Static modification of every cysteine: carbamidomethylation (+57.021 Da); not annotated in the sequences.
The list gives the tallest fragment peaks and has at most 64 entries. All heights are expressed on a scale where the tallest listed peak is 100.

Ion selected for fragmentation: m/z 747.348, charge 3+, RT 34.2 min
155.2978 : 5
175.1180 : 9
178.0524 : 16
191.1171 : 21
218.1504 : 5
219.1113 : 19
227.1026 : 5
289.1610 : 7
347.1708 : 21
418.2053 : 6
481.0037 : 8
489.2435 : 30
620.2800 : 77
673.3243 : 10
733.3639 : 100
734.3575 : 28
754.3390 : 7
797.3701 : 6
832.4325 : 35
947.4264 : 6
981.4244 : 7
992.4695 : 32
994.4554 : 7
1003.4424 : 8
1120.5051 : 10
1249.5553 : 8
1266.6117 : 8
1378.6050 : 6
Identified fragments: 175.1180: y1, 191.1171: a2, 219.1113: b2, 289.1610: y2, 347.1708: b3, 418.2053: y3, 489.2435: y4, 620.2800: y5, 733.3639: y6, 754.3390: b12 2+, 797.3701: y13 2+, 832.4325: y7, 947.4264: y15 2+, 992.4695: y8, 1120.5051: b9, 1249.5553: y10, 1378.6050: y11
Rank 1: AFQYHSKEQ[Deamidated]QCVIMAENR [leaning]; alternatively AFQYHSKEQQ[Deamidated]CVIMAENR [doubtful]
Too few site-determining ions to place the modification firmly.
Precursor neutral mass: 2239.022 Da

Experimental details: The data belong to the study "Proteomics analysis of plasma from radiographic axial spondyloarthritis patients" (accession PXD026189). The sample analysed here came from Homo sapiens. Conditions of this sample: material: depleted plasma; treatment: adalimumab; clinical group: axial spondyloarthritis, non-responder. Proteins were digested with trypsin. What were the spectra measured on? Q Exactive HF.